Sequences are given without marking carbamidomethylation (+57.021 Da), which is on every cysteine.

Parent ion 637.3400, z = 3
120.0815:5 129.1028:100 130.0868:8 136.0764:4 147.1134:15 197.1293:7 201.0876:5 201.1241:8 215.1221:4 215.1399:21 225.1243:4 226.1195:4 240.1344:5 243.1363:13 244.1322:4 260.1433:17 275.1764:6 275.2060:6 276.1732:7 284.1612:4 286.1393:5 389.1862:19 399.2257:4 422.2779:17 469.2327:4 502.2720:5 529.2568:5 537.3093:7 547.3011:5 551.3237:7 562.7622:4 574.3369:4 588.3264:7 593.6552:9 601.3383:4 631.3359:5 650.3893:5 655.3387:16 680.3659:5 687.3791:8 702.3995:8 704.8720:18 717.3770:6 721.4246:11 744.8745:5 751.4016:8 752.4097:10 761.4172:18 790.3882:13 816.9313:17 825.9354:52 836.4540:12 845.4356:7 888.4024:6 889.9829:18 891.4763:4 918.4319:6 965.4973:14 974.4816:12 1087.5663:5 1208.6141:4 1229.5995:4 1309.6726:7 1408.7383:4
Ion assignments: y1+ at 147.1134, y2+ at 275.2060, y3+ at 422.2779, y4+ at 537.3093, y5+ at 650.3893, y6+ at 721.4246, y7+ at 836.4540, y8+ at 965.4973, y9++ at 547.3011, y10+ at 1208.6141, y11+ at 1309.6726, y11++ at 655.3387, y12+ at 1408.7383, y12++ at 704.8720, y13++ at 761.4172, y14++ at 825.9354, y15++ at 889.9829, y15+++ at 593.6552, b2+ at 260.1433, b3+ at 389.1862, b4+ at 502.2720, b5+ at 601.3383, b13++ at 744.8745, y1-H2O+ at 129.1028, y1-NH3+ at 130.0868, y13-H2O++ at 752.4097, y14-H2O++ at 816.9313, p-H2O+++ at 631.3359, internal VT at 201.1241, internal EI-CO at 215.1399, internal EI-H2O at 225.1243, internal EI at 243.1363, internal DK at 244.1322, internal FK at 276.1732, Imm-F at 120.0815
ID: MKEIVTDKEDALDFKK
Estimated confidence: 0.99
Other possibilities: -
Bonds covered: 15 of 15
Protein match: Cyclin-dependent kinase 13 (CDK13, Q14004)
Position in protein: 767-782
Residues the ladder does not order: none

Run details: organism=Homo sapiens. Fragmentation was done with HCD.